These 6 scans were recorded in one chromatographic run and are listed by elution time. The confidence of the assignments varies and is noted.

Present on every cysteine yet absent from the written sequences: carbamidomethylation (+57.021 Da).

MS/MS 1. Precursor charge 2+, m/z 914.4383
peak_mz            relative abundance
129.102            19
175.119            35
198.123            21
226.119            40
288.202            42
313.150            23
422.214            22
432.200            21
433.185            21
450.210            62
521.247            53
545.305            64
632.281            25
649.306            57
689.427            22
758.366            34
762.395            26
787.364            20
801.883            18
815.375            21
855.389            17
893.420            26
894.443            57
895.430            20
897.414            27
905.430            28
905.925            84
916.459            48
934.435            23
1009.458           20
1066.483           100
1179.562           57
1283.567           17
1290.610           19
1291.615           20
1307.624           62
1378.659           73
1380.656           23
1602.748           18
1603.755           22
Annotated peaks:
* 175.12 = y1
* 198.12 = a2
* 226.12 = b2
* 288.20 = y2
* 313.15 = b3
* 422.21 = a4
* 432.20 = b4-H2O
* 433.19 = b4-NH3
* 450.21 = b4
* 521.25 = b5
* 545.31 = y4
* 632.28 = b6-NH3
* 649.31 = b6
* 758.37 = y13 2+
* 762.40 = b7
* 801.88 = y14 2+
* 894.44 = y7
* 905.43 = precursor-H2O 2+
* 905.93 = precursor-NH3 2+
* 934.44 = b9
* 1009.46 = y8
* 1066.48 = y9
* 1179.56 = y10
* 1283.57 = b12
* 1290.61 = y11-NH3
* 1291.62 = y11-NH3 M+1
* 1307.62 = y11
* 1378.66 = y12
* 1602.75 = y14
* 1603.76 = y14 M+1
Rank 1: (+26)-QASHAQLGDAYDQEIR
Chance of being right: 85%

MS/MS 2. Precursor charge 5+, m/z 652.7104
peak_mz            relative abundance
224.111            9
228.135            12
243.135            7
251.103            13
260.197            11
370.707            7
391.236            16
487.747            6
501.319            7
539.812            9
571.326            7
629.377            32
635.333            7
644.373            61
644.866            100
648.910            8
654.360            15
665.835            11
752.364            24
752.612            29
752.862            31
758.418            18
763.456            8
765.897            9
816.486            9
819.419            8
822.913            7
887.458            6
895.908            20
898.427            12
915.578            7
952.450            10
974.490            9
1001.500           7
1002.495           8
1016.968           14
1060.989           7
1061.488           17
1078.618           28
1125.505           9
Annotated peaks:
* 251.10 = b2
* 370.71 = y7-H2O 2+
* 487.75 = y9 2+
* 501.32 = y4
* 629.38 = y6
* 758.42 = y7
* 887.46 = y8
* 974.49 = y9
Rank 1: SYTETETESRERAEELELESEEGATRPK as its M+3 isotope
Chance of being right: 60%

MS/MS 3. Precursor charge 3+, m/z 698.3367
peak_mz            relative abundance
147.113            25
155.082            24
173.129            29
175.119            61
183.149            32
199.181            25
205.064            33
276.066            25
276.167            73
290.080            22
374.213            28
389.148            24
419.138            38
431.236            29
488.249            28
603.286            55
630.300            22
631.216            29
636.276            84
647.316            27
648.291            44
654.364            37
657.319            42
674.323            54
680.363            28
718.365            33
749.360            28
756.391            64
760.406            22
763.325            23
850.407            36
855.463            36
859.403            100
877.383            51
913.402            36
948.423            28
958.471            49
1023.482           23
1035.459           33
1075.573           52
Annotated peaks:
* 175.12 = y1
* 389.15 = int. LCD
* 431.24 = y4
* 603.29 = y6
* 647.32 = b6
* 674.32 = y7
* 760.41 = b7
* 859.40 = y9
* 958.47 = y10
* 1035.46 = b9
Rank 1: QAGQYVLCDVVGQAGDAGQR as its M+1 isotope
Chance of being right: 90%

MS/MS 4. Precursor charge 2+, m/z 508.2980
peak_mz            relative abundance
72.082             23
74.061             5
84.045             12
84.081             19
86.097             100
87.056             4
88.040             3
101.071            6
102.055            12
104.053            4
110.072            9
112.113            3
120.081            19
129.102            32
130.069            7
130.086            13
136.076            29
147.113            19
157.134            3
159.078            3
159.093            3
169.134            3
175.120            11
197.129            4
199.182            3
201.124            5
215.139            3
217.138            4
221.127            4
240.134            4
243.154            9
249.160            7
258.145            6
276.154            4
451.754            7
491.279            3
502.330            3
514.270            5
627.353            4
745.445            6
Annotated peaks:
* 84.05 = Imm-E-H2O
* 84.08 = Imm-K-NH3
* 86.10 = Imm-L/I
* 88.04 = Imm-D
* 102.06 = Imm-E
* 104.05 = Imm-M
* 112.11 = a1
* 129.10 = y1-H2O
* 130.09 = y1-NH3
* 147.11 = y1
* 243.15 = a2
* 258.15 = y2-H2O
* 276.15 = y2
* 502.33 = y4
* 514.27 = b4
* 627.35 = b5
* 745.45 = y6
Rank 1: (+26)-IMKDILEK
Chance of being right: 80%

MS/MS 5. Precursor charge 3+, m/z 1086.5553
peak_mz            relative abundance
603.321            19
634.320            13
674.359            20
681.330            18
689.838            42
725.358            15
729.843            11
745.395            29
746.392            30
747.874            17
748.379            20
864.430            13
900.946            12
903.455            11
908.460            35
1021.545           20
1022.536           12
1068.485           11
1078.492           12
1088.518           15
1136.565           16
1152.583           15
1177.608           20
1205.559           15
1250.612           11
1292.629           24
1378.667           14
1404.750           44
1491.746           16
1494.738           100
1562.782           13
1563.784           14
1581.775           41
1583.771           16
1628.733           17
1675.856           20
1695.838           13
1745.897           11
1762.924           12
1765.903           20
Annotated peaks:
* 603.32 = y6
* 674.36 = y7
* 681.33 = b13-NH3 2+
* 689.84 = b13 2+
* 745.40 = y8
* 746.39 = b14 2+
* 747.87 = y15 2+
* 748.38 = y15 2+ M+1
* 908.46 = y9
* 1021.55 = y10
* 1136.57 = b11
* 1152.58 = y11
* 1250.61 = b12
* 1292.63 = y13-H2O
* 1378.67 = b13
* 1491.75 = b14
* 1494.74 = y15
* 1562.78 = b15
* 1563.78 = y16-H2O
* 1581.78 = y16
* 1675.86 = b16
* 1745.90 = b17-NH3
* 1762.92 = b17
* 1765.90 = y18
Rank 1: AITSAQGEHQINQIALSPSGTMLYAASGNAVR as its M+1 isotope
Chance of being right: 90%

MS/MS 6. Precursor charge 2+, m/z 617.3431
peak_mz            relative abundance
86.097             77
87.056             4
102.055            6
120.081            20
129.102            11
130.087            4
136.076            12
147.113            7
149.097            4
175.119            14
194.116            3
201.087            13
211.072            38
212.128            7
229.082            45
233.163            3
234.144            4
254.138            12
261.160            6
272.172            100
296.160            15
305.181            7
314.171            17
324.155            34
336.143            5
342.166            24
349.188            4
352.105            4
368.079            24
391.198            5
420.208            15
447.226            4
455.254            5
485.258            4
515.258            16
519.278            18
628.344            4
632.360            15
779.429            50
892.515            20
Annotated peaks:
* 86.10 = Imm-L/I
* 120.08 = Imm-F
* 129.10 = y1-H2O
* 130.09 = y1-NH3
* 147.11 = y1
* 201.09 = a2
* 211.07 = b2-H2O
* 229.08 = b2
* 233.16 = int. IF-CO
* 234.14 = y2
* 261.16 = int. IF
* 305.18 = y3
* 314.17 = a3
* 324.16 = b3-H2O
* 342.17 = b3
* 420.21 = y4
* 455.25 = b4
* 519.28 = y5
* 632.36 = y6
* 779.43 = y7
* 892.52 = y8
Rank 1: (+26)-DSLIFLVDASK
Chance of being right: 85%

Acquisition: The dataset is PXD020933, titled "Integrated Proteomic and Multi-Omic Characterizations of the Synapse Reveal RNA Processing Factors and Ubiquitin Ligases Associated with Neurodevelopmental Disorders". The study's record names Homo sapiens and Mus musculus. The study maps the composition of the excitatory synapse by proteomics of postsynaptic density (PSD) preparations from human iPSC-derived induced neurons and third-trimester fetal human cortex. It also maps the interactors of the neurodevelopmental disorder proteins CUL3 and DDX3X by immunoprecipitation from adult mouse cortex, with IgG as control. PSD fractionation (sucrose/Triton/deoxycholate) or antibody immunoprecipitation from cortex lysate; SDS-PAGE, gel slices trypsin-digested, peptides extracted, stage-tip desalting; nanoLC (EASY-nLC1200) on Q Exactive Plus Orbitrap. The sample: strain: hiPSC-derived induced neurons; material: induced neurons; time: 3 weeks; extract: postsynaptic density fraction. The sample was digested using trypsin. Fragmented by HCD.